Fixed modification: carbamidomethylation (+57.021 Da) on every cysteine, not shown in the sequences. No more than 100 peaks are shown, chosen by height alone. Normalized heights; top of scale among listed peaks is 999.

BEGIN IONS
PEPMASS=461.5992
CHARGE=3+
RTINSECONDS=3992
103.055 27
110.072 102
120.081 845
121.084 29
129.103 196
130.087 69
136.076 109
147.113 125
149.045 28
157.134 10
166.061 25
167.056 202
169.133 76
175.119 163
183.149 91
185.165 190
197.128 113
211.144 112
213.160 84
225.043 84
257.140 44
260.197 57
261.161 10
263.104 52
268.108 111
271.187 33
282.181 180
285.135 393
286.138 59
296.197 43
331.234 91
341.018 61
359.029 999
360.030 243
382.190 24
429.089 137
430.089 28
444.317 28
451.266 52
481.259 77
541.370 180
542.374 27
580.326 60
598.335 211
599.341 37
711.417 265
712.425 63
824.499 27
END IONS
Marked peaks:
147.11: y1
260.20: y2
331.23: y3
444.32: y4
541.37: y5
271.19: y5^2+
285.14: b2
382.19: b3
481.26: b4
580.33: b5
129.10: y1-18
130.09: y1-17
257.14: a2
282.18: int. PLA
296.20: int. PVV
110.07: imm H
120.08: imm F
121.08: imm F iso1
286.14: b2 iso1
542.37: y5 iso1
ID: FHPVVFDPLALK
Confidence: near certain
Monoisotopic mass: 1381.7758 Da; Mass error: -0.0 ppm; Matched intensity: 42%; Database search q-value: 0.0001; Neutral mass: 1381.776 Da

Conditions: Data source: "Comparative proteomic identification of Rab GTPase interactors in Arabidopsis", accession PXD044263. Sample origin: Arabidopsis thaliana. Sample details: strain: Col-0; material: roots; treatment: naphthyl acetic acid; dose: 5 µM; time: 3 days after treatment (17 days growth); medium: 0.3x Murashige and Skoog, 1% sucrose, liquid; extract: anti-GFP co-immunoprecipitation of crosslinked microsomes. Proteolytic enzyme: trypsin. Spectrometer: Q Exactive.